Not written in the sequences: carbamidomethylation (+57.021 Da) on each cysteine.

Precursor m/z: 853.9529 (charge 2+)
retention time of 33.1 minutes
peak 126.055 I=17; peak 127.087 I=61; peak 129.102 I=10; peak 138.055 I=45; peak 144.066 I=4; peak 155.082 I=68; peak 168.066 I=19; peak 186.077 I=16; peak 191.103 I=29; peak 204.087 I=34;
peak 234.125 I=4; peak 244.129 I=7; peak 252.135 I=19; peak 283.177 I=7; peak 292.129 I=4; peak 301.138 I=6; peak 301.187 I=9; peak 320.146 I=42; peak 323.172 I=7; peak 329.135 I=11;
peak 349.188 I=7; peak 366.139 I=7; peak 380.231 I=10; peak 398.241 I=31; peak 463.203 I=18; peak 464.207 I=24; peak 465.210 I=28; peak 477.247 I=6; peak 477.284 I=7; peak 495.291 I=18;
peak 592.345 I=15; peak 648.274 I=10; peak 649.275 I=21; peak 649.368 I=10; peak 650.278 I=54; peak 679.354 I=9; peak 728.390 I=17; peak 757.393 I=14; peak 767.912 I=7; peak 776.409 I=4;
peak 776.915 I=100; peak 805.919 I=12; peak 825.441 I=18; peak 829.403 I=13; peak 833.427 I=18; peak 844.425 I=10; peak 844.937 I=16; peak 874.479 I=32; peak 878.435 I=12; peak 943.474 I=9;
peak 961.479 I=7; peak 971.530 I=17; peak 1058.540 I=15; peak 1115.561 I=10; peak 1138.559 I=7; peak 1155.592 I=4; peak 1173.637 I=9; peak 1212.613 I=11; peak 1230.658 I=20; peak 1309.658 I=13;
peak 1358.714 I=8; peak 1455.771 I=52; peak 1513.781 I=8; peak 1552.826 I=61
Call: GPPPQGGNKPQGPPPPGK (high)
Elemental formula: C76H119N23O22 | Monoisotopic mass: 1705.8900 Da | Bonds covered: 12 of 17 | Precursor neutral mass: 1705.891 Da
Identified fragments: a2 127.087 | y1-H2O 129.102 | b2 155.082 | b3-H2O 234.125 | b3 252.135 | y3-H2O 283.177 | y3 301.187 | int(PPQ) 323.172 | b4 349.188 | y4-H2O 380.231 | y4 398.241 | b5 477.247 | y5 495.291 | y6 592.345 | y7 649.368 | y15(2+) 728.390 | y16(2+) 776.915 | y17(2+) 825.441 | b9 833.427 | y9 874.479 | b11 1058.540 | b12 1115.561 | y12 1173.637 | b13 1212.613 | y13 1230.658 | b14 1309.658 | y14 1358.714 | y15 1455.771 | y16 1552.826

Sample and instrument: The sample originates from Homo sapiens. Sample conditions: material: stimulated saliva; extract: LysC and trypsin digest; method: nano-LC C18 reversed phase, Q Exactive HF, top12 DDA HCD. Method used for fragmentation: HCD.